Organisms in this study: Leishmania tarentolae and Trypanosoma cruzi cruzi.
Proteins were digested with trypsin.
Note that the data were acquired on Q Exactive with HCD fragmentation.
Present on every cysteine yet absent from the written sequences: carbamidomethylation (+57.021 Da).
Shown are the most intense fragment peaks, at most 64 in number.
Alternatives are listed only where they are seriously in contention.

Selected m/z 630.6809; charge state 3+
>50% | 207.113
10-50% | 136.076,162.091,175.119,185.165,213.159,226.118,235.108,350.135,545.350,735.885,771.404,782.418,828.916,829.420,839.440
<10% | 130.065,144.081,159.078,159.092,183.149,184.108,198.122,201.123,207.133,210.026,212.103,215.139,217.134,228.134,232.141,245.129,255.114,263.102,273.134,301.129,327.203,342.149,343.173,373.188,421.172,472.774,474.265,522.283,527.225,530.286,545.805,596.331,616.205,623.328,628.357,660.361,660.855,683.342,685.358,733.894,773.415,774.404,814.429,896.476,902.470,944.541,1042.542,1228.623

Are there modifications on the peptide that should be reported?
No.

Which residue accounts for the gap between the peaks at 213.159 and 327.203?
The gap comes to 114.044. The residue that fits is asparagine (N), residue mass 114.043.

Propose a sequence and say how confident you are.
VLNPFQTSLVMDTLRR (confidence 99%)

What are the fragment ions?
175.119 → y1
545.350 → y4
545.805 → y9(2+)
596.331 → y10(2+)
660.361 → y11(2+)
733.894 → y12(2+)
782.418 → y13(2+)
839.440 → y14(2+)
213.159 → b2
327.203 → b3
773.415 → y6-H2O
185.165 → a2
373.188 → internal-PFQ

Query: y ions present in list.
y1, y4, y9, y10, y11, y12, y13 and y14.

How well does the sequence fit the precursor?
The m/z calculates to 630.6804, so the error is +0.8 ppm.

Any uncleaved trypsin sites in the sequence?
After R15; 1 in total.